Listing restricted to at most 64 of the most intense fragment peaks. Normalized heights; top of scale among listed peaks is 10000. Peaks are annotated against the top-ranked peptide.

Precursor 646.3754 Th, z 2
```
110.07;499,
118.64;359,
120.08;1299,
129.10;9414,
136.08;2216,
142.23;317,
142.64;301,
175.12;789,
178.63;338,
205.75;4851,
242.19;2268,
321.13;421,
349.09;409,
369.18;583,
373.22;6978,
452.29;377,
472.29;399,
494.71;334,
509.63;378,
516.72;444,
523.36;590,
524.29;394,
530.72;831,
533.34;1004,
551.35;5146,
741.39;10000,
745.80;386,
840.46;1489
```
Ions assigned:
y1+	175.12
int LK	242.19
int PGVD	369.18
y3+	373.22
b4+	452.29
a5+	523.36
b5-H2O+	533.34
b5+	551.35
y7+	741.39
y8+	840.46
Top candidate: [-17.0265]-QVLKVPGVDPTR
Match confidence: fairly high
Competing matches: n/a
Theoretical neutral mass: 1290.7296 Da
Precursor error: +5.2 ppm
Share of listed intensity explained: 55%
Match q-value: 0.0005
Source protein: DNA-directed RNA polymerase subunit Rpo1C (rpo1C, Q8U0M5)

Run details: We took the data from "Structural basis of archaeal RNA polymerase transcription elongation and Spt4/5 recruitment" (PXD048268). Taxonomy: Pyrococcus furiosus. Sample conditions: material: His-tag affinity eluate from cell lysate; genotype: His-tagged rpoD (RNA polymerase subunit D); treatment: pulldown bait: His-tagged RNA polymerase; time: 12 hours growth; medium: half-strength SME with yeast extract, peptone, pyruvate; setting: 95 °C, anaerobic. Protease for the digest: trypsin. Data acquired on Q Exactive HF.